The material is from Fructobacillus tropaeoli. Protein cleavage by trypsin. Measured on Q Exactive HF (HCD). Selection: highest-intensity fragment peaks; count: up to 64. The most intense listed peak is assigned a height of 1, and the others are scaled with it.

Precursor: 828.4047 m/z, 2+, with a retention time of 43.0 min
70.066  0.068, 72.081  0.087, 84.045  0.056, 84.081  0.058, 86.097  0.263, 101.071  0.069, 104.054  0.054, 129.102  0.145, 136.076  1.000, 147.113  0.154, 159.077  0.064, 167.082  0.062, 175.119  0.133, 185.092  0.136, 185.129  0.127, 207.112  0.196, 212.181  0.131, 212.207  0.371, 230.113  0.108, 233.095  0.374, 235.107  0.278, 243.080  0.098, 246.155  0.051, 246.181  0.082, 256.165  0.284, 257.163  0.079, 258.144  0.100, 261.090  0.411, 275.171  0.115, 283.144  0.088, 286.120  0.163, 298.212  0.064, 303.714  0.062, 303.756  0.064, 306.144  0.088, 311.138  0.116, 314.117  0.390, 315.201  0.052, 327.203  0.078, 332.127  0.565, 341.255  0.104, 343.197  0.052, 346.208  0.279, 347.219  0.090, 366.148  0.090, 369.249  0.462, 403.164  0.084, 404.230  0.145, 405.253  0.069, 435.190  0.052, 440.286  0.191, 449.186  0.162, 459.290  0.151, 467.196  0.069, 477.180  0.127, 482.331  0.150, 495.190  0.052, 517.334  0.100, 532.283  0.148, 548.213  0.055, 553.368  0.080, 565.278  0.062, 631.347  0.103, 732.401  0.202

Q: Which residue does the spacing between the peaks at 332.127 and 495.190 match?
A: The gap amounts to 163.063; the matching residue is tyrosine (Y) at residue mass 163.063.

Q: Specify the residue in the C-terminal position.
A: R, that is, arginine.

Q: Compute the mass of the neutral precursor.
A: The calculation (m/z − 1.00728) × 2 returns 1654.795 Da.

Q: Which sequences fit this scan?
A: {"EMAYASTGLTVQSAAR": "99%"}

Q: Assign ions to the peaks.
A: y1 at 175.119; y2 at 246.155; y5 at 532.283; y6 at 631.347; y7 at 732.401; b2 at 261.090; b3 at 332.127; b4 at 495.190; b2-H2O at 243.080; b3-H2O at 314.117; b4-H2O at 477.180; b5-H2O at 548.213; a2 at 233.095; a4 at 467.196; AS internal at 159.077; AY-CO internal at 207.112; SAA internal at 230.113; AY internal at 235.107; AYA internal at 306.144; MAY internal at 366.148; Imm-V at 72.081; Imm-E-H2O at 84.045; Imm-L/I at 86.097; Imm-Q at 101.071; Imm-M at 104.054; Imm-Y at 136.076

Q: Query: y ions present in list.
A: y1, y2, y5, y6 and y7.

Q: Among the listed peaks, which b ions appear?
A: b2, b3 and b4.

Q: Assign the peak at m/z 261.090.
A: The peak at m/z 261.090 comes from b2, that is, the first 2 residues (EM), charge 1+.